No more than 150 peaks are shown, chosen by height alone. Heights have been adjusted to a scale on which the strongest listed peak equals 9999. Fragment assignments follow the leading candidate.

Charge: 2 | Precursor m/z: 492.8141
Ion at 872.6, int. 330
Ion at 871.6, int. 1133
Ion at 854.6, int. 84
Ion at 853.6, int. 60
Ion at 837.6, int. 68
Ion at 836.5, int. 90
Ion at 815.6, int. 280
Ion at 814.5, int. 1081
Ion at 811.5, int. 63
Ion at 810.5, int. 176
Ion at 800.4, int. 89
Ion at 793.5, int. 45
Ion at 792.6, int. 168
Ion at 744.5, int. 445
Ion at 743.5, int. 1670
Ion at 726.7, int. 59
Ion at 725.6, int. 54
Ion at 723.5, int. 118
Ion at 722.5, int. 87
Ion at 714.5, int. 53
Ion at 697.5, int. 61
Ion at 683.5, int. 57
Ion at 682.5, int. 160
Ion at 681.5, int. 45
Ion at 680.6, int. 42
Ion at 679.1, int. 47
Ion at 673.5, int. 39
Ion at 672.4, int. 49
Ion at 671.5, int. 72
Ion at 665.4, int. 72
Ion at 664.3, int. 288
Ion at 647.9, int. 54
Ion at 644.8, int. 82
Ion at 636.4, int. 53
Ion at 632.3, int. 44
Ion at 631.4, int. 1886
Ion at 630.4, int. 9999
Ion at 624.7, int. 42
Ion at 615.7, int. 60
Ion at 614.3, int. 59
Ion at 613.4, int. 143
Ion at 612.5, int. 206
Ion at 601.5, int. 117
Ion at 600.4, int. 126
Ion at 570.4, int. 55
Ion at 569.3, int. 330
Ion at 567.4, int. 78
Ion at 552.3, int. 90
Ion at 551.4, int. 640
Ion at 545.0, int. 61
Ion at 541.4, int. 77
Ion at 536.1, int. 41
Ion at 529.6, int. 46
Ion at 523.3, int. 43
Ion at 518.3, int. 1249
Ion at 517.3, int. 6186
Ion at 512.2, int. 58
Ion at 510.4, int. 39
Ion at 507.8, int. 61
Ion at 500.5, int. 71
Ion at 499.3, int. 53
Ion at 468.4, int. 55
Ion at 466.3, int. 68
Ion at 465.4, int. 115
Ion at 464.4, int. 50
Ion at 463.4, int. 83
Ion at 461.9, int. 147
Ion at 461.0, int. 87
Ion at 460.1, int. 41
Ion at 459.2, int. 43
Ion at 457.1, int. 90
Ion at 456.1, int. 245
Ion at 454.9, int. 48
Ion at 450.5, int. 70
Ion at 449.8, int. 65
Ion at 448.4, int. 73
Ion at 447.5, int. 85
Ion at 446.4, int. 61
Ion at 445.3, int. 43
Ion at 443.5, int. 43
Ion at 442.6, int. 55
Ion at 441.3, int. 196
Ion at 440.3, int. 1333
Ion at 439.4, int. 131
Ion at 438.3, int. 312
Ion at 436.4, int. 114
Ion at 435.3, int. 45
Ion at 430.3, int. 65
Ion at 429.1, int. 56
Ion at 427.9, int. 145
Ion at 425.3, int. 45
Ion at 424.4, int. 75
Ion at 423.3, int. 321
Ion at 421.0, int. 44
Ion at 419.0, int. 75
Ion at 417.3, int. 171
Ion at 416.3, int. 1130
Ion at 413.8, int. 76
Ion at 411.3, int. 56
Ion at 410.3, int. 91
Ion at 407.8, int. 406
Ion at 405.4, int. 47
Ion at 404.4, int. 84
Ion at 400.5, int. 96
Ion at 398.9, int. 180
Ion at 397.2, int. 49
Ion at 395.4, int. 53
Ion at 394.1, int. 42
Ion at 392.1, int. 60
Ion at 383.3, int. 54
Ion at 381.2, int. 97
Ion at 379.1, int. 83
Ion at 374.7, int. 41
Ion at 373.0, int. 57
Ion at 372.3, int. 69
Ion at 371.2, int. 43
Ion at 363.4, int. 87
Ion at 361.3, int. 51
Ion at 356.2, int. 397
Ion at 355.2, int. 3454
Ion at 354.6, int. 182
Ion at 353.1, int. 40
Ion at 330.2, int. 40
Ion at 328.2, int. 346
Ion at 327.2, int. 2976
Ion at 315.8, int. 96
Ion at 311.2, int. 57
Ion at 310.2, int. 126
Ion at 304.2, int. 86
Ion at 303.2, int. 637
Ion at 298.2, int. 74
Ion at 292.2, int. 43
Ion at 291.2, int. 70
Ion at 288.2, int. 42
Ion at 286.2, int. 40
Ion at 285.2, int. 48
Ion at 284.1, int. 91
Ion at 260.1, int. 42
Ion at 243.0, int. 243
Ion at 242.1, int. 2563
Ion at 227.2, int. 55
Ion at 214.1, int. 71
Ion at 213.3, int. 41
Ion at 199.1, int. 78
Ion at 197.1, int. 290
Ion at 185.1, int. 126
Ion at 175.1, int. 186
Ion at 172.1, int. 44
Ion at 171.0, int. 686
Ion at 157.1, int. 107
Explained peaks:
303.2 → y2
416.3 → y3
517.3 → y4
630.4 → y5
743.5 → y6
814.5 → y7
407.8 → y7²⁺
871.6 → y8
171.0 → b2
242.1 → b3
355.2 → b4
569.3 → b6
612.5 → y5-H2O
551.4 → b6-H2O
327.2 → a4
440.3 → a5
356.2 → b4 iso1
417.3 → y3 iso1
518.3 → y4 iso1
552.3 → b6-H2O iso1
570.4 → b6 iso1
631.4 → y5 iso1
744.5 → y6 iso1
815.6 → y7 iso1
872.6 → y8 iso1
Proposed sequence: IGAIITIQR
Match confidence: 0.99
Also possible: none found
Modifications: none
Molecular formula: C44H81N13O12
Theoretical neutral mass: 983.6128 Da
Explained intensity: 78%
Backbone bonds with an ion: 7 of 8
Protein match: DAC domain-containing protein (mhp486, Q600G9)

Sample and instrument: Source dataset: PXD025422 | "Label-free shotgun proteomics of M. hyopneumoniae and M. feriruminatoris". The study's record names Mesomycoplasma hyopneumoniae 232 and Mycoplasma feriruminatoris. Experimental condition: strain: 232; material: cells; medium: Hayflick medium without glucose with 0.5% sodium pyruvate; time: 48 h growth. Digest: trypsin. The peptide ions were fragmented by CID; the mass spectrometer was LTQ Orbitrap Velos. Fragment tolerance: 0.5 m/z.